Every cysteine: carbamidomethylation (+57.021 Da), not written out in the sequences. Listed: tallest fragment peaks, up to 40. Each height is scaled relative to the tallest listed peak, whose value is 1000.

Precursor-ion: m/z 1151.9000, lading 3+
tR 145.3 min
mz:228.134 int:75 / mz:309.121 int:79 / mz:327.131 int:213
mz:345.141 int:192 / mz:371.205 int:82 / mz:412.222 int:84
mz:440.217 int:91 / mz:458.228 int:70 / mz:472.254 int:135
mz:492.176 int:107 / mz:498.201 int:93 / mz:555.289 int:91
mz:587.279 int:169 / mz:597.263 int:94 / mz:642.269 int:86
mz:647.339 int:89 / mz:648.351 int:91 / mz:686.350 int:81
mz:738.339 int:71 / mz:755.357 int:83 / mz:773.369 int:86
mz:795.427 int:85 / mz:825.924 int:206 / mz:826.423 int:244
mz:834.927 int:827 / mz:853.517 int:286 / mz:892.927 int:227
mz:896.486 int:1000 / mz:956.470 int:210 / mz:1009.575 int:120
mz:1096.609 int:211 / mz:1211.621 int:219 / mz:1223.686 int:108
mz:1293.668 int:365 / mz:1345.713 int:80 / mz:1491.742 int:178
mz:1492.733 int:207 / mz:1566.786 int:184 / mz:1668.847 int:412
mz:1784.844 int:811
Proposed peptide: (ac)-LHSTFFPALQGAQTKMSASDPNSSIFLTDTAK
Match confidence: about even
Precursor neutral mass: 3452.678 Da
Fragment assignments:
y_17: 1784.844
y_12: 1293.668
y_17^2: 892.927
internal DPN: 327.131
y_12^2: 647.339
y_7: 795.427

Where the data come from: Taxonomy: Homo sapiens. Conditions of this sample: material: cells; extract: HLA class I bound peptides (immunoprecipitation); fraction: SCX fraction 1. Acquired with HCD fragmentation.